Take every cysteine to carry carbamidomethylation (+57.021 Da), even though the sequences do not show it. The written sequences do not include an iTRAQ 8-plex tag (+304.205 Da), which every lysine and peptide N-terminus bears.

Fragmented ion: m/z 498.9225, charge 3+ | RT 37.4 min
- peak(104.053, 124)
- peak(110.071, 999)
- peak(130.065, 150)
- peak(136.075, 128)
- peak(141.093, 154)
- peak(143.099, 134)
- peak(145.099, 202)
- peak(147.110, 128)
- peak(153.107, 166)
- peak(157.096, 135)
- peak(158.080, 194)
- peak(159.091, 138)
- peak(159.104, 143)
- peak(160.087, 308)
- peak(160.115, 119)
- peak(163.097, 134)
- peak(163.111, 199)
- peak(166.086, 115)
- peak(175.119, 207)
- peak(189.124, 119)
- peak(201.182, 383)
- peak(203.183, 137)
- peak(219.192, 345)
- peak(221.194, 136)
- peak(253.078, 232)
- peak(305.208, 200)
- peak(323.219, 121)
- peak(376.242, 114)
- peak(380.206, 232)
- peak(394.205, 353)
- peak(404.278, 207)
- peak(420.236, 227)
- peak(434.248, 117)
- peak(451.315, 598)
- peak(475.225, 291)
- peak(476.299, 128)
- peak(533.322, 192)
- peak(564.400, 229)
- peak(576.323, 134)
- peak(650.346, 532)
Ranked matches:
1. DLMDQIGEGGR (55%)
2. DLMDQLGEGGR (30%)
These differ only by I and L, which have the same mass.
Measured neutral mass: 1493.746 Da
Matched peaks for the first candidate:
- peak(104.053, 124) "imm M"
- peak(110.071, 999) "?"
- peak(130.065, 150) "?"
- peak(136.075, 128) "?"
- peak(141.093, 154) "?"
- peak(143.099, 134) "?"
- peak(145.099, 202) "?"
- peak(147.110, 128) "?"
- peak(153.107, 166) "?"
- peak(157.096, 135) "?"
- peak(158.080, 194) "?"
- peak(159.091, 138) "?"
- peak(159.104, 143) "?"
- peak(160.087, 308) "?"
- peak(160.115, 119) "?"
- peak(163.097, 134) "?"
- peak(163.111, 199) "?"
- peak(166.086, 115) "?"
- peak(175.119, 207) "y1"
- peak(189.124, 119) "?"
- peak(201.182, 383) "?"
- peak(203.183, 137) "?"
- peak(219.192, 345) "?"
- peak(221.194, 136) "?"
- peak(253.078, 232) "?"
- peak(305.208, 200) "?"
- peak(323.219, 121) "?"
- peak(376.242, 114) "?"
- peak(380.206, 232) "?"
- peak(394.205, 353) "?"
- peak(404.278, 207) "?"
- peak(420.236, 227) "b1"
- peak(434.248, 117) "?"
- peak(451.315, 598) "?"
- peak(475.225, 291) "y5"
- peak(476.299, 128) "?"
- peak(533.322, 192) "b2"
- peak(564.400, 229) "?"
- peak(576.323, 134) "?"
- peak(650.346, 532) "?"

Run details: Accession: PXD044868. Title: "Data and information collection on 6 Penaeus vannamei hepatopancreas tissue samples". Sample species: Penaeus vannamei. Recorded for this sample: material: hepatopancreas; treatment: white spot syndrome virus infection; time: 12 h post infection. Proteins were subjected to digestion with trypsin. The peptides were measured on Q Exactive HF.